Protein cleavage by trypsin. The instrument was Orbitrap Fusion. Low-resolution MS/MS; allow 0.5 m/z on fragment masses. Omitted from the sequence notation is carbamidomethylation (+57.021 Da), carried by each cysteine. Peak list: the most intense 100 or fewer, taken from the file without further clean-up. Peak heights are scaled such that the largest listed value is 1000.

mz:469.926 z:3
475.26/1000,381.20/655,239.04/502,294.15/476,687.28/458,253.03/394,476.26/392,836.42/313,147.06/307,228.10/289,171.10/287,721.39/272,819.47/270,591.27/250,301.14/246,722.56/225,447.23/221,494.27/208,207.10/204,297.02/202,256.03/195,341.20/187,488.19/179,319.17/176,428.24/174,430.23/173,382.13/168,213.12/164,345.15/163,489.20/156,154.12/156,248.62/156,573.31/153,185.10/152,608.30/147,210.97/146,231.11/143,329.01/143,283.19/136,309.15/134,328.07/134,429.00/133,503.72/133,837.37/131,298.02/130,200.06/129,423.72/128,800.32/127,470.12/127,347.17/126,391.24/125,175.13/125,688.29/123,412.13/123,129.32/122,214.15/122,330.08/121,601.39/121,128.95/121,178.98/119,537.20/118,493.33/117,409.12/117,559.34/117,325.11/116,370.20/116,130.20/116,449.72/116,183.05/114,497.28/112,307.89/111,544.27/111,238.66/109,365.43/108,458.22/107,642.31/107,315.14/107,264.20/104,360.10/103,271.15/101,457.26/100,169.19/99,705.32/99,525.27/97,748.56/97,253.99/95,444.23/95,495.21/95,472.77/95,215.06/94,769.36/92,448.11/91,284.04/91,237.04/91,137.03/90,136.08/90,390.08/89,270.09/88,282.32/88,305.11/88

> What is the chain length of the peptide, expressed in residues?
Its length is 13 residues.

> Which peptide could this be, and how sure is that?
KAAGFPDLNLSFK, 99%

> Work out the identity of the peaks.
475.26 -> b5, 381.20 -> y3, 294.15 -> y2, 687.28 -> b7, 476.26 -> b5 13C, 836.42 -> y7, 147.06 -> y1, 721.39 -> y6, 494.27 -> y4, 382.13 -> y3 13C, 608.30 -> y5, 837.37 -> y7 13C, 200.06 -> b2, 800.32 -> b8, 688.29 -> b7 13C, 183.05 -> b2-NH3, 271.15 -> b3, 457.26 -> b5-H2O

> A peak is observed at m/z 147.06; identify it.
The peak at m/z 147.06 is the ion y1, which here means the last residue (K), charge 1+.

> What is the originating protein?
Methyltransferase type 11 (Tery_4388, Q10WJ7), residues 109 to 121.

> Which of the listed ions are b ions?
b2, b3, b5, b7 and b8.